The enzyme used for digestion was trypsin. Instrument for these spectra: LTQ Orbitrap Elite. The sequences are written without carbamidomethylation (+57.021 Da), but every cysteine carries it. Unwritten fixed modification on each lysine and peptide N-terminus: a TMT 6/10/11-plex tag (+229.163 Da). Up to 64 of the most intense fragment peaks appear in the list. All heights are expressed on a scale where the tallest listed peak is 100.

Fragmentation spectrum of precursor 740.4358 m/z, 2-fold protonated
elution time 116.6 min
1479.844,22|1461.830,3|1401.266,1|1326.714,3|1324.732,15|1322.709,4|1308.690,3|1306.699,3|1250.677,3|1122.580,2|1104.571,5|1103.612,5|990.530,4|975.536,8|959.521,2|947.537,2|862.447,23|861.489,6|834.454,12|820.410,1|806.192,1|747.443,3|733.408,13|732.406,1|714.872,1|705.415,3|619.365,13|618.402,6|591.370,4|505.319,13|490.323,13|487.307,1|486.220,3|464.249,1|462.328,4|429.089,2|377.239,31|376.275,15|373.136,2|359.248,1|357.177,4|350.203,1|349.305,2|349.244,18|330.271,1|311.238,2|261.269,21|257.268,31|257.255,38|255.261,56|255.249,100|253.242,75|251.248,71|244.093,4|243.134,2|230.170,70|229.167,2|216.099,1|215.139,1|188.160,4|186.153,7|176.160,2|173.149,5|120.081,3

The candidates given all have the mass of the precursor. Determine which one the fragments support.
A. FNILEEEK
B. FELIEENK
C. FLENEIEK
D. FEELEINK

Which one? C, FLENEIEK. Matched b and y ions: 6 for A, 8 for B, 14 for C and 6 for D.

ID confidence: 90%
Marked peaks: 376.275 is y1, 505.319 is y2, 618.402 is y3, 747.443 is y4, 861.489 is y5, 990.530 is y6, 1103.612 is y7, 377.239 is b1, 490.323 is b2, 619.365 is b3, 733.408 is b4, 862.447 is b5, 975.536 is b6, 1104.571 is b7, 359.248 is y1-NH3, 487.307 is y2-H2O, 349.244 is a1, 462.328 is a2, 591.370 is a3, 705.415 is a4, 834.454 is a5, 947.537 is a6, 1479.844 is precursor, 357.177 is LEN internal, 373.136 is ENE internal, 486.220 is LENE internal, 120.081 is F immonium, 230.170 is whole tag